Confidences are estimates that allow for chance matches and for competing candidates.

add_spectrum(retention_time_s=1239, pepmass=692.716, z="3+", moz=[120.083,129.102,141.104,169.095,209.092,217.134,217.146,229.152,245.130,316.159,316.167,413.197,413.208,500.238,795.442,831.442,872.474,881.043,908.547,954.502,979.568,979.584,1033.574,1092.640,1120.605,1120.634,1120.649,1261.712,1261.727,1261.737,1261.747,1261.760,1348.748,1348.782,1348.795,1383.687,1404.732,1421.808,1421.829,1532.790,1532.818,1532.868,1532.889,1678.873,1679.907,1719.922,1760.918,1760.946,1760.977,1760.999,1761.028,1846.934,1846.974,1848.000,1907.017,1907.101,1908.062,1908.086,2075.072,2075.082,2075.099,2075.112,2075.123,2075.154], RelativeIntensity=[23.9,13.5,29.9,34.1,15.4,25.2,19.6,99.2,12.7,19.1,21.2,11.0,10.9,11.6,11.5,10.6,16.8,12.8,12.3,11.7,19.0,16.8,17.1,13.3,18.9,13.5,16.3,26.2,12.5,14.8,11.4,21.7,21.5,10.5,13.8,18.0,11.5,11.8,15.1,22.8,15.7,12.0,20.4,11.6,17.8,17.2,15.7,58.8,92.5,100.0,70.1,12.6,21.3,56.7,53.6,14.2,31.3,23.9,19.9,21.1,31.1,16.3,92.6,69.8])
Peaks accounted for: 120.083 [immonium F] | 141.104 [a2] | 169.095 [b2] | 229.152 [y2] | 316.167 [b3] | 500.238 [internal PSLDS] | 795.442 [y7] | 872.474 [y17-NH3++] | 908.547 [y8] | 954.502 [y18++] | 979.568 [y9] | 1261.737 [y12] | 1348.782 [y13] | 1719.922 [b17] | 1760.977 [y17] | 1848.000 [b18] | 1908.062 [y18]
Putative peptide: APFPSLDSPGKAIRGPQQPI
Chance of being right: 90%
Mods: none
Formula: C94H150N26O27
Monoisotopic mass: 2075.1164 Da
Matched intensity: 31%
Bond coverage: 9 of 19
Species: Homo sapiens
Neutral mass: 2075.126 Da

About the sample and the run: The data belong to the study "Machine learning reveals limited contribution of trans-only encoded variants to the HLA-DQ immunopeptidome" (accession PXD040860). Source species: Homo sapiens. Sample conditions: run type: fraction series; strain: IHW09090; material: HLA-homozygous B lymphoblastoid cells; medium: RPMI with 15% fetal bovine serum and sodium pyruvate; extract: HLA-DQ-bound peptides (SPVL3 antibody affinity eluate); fraction: RP-HPLC fraction 21. Sample preparation did not include digestion with a protease. The mass spectrometer used for acquisition was TripleTOF 5600.